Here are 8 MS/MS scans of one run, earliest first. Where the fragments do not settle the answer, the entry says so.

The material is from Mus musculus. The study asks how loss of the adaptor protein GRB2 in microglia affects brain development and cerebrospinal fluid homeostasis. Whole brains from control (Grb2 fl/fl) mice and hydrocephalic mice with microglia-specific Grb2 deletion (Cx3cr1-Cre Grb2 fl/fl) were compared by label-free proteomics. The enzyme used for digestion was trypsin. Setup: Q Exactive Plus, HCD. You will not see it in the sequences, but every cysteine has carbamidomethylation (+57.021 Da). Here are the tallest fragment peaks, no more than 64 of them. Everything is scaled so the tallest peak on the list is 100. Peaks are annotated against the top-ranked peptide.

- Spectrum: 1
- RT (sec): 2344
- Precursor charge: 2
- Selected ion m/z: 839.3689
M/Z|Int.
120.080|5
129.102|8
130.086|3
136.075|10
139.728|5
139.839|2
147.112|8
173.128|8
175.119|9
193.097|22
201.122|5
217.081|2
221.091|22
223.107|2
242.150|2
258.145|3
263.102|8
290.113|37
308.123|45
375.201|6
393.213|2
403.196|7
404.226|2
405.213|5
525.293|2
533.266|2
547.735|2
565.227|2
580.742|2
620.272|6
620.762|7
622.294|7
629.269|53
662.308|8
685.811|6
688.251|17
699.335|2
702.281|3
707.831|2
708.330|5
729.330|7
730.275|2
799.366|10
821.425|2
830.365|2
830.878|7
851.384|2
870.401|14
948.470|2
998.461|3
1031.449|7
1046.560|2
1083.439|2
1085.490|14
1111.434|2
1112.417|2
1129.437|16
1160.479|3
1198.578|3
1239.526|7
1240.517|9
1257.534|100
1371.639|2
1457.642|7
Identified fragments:
120.080	Imm-F
175.119	y1
263.102	b2
404.226	y3
533.266	y4
662.308	y5
707.831	y12²⁺
708.330	y12²⁺ iso1
799.366	y6
830.365	p-NH3²⁺
870.401	y7
998.461	y8
1085.490	y9
1198.578	y10
Peptide call: FDSELSQAHEETQR as its M+1 isotope (confidence 55%)
Observed mass: 1676.723 Da (M+1 peak)

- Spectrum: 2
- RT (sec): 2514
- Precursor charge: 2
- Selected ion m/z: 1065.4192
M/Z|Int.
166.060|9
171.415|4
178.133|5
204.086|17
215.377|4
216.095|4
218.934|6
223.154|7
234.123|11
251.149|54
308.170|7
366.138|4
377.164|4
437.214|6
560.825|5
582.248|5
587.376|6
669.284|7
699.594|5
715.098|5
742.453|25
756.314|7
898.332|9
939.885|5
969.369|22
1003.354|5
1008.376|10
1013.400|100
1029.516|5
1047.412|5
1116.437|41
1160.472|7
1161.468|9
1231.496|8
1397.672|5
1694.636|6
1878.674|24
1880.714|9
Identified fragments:
223.154	a2
251.149	b2
308.170	b3
437.214	b4
582.248	y5
669.284	y6
756.314	y7
898.332	b8
969.369	b9
1008.376	y18²⁺
1013.400	y9
1116.437	b10
1160.472	y10
1161.468	y10 iso1
1231.496	y11
1878.674	y17
Peptide call: LHGEGCEDAFPCSSTCSSK as its M+1 isotope (confidence 99%)
Explained intensity: 68%
Cleavages seen: 10 of 18
Observed mass: 2128.824 Da (M+1 peak)

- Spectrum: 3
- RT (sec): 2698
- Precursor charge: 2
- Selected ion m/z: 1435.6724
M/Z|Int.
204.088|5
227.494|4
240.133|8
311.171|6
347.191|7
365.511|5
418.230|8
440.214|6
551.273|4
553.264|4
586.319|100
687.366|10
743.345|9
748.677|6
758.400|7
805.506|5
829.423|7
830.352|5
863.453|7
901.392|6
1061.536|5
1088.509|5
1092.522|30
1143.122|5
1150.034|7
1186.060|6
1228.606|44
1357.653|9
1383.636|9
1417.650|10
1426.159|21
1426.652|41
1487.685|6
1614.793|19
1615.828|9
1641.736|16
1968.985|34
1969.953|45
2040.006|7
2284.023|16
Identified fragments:
240.133	int. APA
311.171	int. APAA
347.191	y3
418.230	y4
440.214	int. PAAAE
553.264	b5-H2O
586.319	y6
687.366	y7
758.400	y8
830.352	b8
901.392	b9
1092.522	y24²⁺
1150.034	y25²⁺
1228.606	y14
1357.653	y15
1383.636	b14
1426.159	p-H2O²⁺
1426.652	p-NH3²⁺
1614.793	y17
1641.736	b16
2040.006	y22
2284.023	b24
Peptide call: EELQAN[Deamidated]GSAPAADKEEPASGSAATPAAAEK as its M+1 isotope (confidence 90%)
Explained intensity: 69%
Cleavages seen: 13 of 29
Observed mass: 2869.330 Da (M+1 peak)

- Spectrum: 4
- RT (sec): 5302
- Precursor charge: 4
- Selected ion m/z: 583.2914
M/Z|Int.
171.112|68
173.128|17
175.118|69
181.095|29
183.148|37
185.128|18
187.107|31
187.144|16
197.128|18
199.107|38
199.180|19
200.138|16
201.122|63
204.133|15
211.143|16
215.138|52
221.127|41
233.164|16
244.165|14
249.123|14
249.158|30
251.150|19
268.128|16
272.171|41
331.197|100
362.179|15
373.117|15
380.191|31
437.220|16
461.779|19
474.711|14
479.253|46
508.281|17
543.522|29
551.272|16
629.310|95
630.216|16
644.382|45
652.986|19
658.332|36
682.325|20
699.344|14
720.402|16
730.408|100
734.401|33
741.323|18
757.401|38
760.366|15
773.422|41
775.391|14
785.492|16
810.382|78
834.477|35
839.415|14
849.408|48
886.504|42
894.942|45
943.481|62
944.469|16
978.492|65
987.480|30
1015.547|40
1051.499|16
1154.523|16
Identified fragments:
200.138	y3-NH3²⁺
373.117	int. PCD
508.281	y8²⁺
543.522	y18⁴⁺
629.310	y15³⁺
630.216	int. PCDQE
644.382	y5
658.332	y16³⁺
773.422	y6
886.504	y7
894.942	y14²⁺
943.481	y15²⁺
1015.547	y8
Peptide call: SAPTSPCDQELKELENNIRK as its M+1 isotope (confidence 90%)
Explained intensity: 24%
Cleavages seen: 8 of 19
Observed mass: 2329.136 Da (M+1 peak)

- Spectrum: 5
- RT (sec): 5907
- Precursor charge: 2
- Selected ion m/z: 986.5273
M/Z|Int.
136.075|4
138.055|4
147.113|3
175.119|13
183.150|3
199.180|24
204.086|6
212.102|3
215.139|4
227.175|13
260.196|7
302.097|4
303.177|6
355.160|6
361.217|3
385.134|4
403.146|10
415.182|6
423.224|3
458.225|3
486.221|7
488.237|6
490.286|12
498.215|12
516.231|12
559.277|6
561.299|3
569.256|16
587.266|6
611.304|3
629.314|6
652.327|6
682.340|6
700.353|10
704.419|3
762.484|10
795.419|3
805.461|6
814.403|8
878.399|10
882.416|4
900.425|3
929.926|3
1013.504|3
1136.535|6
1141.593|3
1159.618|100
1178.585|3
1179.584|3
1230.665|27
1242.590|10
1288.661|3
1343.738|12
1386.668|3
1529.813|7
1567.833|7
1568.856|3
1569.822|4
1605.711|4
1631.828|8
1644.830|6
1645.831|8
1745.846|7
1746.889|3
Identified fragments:
147.113	y1
199.180	a2
215.139	int. IT
227.175	b2
260.196	y2
302.097	int. N[Deamidated]GE
355.160	int. PQE
403.146	int. TN[Deamidated]GE
415.182	int. N[Deamidated]GEL
490.286	y4
611.304	b6-H2O
629.314	b6
704.419	y6
795.419	b8-H2O
805.461	y7
814.403	y15-NH3²⁺
1141.593	y10-H2O
1159.618	y10
1230.665	y11
1343.738	y12
1529.813	y14
1644.830	y15
1645.831	y15 iso1
Peptide call: IITN[Deamidated]GELAPQETTITEIK (confidence 99%)
Explained intensity: 54%
Cleavages seen: 11 of 17
Observed mass: 1971.040 Da

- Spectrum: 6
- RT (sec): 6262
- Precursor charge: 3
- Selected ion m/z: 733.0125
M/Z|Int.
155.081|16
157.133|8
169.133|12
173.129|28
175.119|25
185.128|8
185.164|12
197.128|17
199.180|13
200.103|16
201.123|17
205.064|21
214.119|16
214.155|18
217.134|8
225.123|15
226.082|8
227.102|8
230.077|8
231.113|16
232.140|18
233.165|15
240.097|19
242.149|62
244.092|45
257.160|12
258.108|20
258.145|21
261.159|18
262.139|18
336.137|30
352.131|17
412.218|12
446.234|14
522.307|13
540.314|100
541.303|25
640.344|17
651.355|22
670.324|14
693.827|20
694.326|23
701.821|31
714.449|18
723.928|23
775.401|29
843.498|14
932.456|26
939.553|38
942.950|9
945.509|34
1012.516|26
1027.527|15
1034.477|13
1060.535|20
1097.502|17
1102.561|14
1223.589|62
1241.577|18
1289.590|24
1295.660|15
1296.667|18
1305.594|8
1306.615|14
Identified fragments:
175.119	y1
205.064	b2
262.139	y5-H2O²⁺
352.131	b3
640.344	y6
693.827	y12²⁺
694.326	y12²⁺ iso1
932.456	y8
1289.590	y11
Peptide call: GM[Oxidation]FLISSGPPEMYEVHAASR as its M+2 isotope (confidence 50%); alternatively GMFLISSGPPEM[Oxidation]YEVHAASR as its M+2 isotope (confidence 10%)
These differ only in where the modification sits.
Observed mass: 2196.016 Da (M+2 peak)

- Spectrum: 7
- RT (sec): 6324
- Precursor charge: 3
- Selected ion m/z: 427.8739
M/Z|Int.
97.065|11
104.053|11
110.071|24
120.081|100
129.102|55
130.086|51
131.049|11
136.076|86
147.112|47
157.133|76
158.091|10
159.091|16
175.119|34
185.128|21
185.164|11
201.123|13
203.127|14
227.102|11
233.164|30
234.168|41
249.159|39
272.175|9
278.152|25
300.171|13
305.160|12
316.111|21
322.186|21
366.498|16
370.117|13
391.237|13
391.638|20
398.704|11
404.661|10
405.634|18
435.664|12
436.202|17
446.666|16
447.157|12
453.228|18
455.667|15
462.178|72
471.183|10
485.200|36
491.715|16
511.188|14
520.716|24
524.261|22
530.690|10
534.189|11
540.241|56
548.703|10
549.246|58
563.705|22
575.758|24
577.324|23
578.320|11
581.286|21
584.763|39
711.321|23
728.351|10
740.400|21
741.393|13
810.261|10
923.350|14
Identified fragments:
104.053	Imm-M
129.102	y1-H2O
130.086	y1-NH3
147.112	y1
157.133	a2
185.128	b2
366.498	y9³⁺
436.202	y7²⁺
491.715	y8-H2O²⁺
540.241	y9-H2O²⁺
549.246	y9²⁺
575.758	y10-H2O²⁺
584.763	y10²⁺
923.350	b8
Peptide call: LAPEVMEDLVK plus a calcium ion in place of two protons (+37.947 Da), site not determined (confidence 80%)
Observed mass: 1280.600 Da

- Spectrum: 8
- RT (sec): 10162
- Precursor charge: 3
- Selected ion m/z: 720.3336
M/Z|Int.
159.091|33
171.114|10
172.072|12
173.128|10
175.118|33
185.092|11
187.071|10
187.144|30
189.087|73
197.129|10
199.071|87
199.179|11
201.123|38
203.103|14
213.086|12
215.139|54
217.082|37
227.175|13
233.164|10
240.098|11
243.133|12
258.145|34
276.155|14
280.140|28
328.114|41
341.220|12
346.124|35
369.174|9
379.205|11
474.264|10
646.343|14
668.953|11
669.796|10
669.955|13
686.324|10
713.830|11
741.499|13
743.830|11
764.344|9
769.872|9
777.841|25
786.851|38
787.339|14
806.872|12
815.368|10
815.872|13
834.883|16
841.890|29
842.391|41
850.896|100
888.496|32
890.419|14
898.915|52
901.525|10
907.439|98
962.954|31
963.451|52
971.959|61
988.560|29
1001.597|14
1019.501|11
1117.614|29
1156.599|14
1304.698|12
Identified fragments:
159.091	Imm-W
189.087	a2
199.071	b2-H2O
199.179	int. LL-CO
203.103	y3²⁺
215.139	int. EL-CO
217.082	b2
227.175	int. LL
243.133	int. EL
258.145	y2-H2O
276.155	y2
328.114	b3-H2O
346.124	b3
646.343	y5
806.872	y12-NH3²⁺
841.890	y13-H2O²⁺
842.391	y13-H2O²⁺ iso1
850.896	y13²⁺
907.439	y14²⁺
962.954	y15-H2O²⁺
963.451	y15-NH3²⁺
971.959	y15²⁺
Peptide call: DTELAEELLQWFLQEEK plus a calcium ion in place of two protons (+37.947 Da), site not determined (confidence 40%)
Observed mass: 2157.979 Da